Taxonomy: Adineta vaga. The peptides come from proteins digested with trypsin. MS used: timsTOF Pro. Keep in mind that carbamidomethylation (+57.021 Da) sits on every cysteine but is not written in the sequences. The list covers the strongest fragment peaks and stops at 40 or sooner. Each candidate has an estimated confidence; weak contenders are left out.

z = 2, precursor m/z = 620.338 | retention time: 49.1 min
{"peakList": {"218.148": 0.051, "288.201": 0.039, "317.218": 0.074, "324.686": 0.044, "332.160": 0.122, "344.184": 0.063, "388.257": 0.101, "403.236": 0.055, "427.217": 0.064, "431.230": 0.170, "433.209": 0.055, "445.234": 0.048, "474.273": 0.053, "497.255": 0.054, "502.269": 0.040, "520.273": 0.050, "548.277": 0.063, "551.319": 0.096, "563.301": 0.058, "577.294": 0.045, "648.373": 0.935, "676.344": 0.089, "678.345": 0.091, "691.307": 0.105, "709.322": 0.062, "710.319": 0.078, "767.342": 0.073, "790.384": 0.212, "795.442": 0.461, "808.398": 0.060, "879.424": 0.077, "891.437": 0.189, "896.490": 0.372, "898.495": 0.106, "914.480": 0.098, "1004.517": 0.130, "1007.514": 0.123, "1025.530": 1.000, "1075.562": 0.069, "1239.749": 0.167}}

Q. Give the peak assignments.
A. 218.148 (y2 +AK), 317.218 (y3 +V), 388.257 (y4 +A), 551.319 (y5 +Y), 648.373 (y6 +P), 324.686 (y6++), 795.442 (y7 +F), 896.490 (y8 +T), 1025.530 (y9 +E), 344.184 (b3 +TIE), 445.234 (b4 +T), 1007.514 (y9-H2O), 427.217 (b4-H2O), 1004.517 (b9-H2O), 1075.562 (b10-H2O), 332.160 (internal-PYA), 431.230 (internal-PYAV), 502.269 (internal-PYAVA)

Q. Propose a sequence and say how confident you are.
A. TIETFPYAVAK - 99%

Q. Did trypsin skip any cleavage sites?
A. None.

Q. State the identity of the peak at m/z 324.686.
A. m/z 324.686 is identified as y6++, representing the last 6 residues (PYAVAK), charge 2+.

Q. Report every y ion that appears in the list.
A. y2, y3, y4, y5, y6, y7, y8 and y9.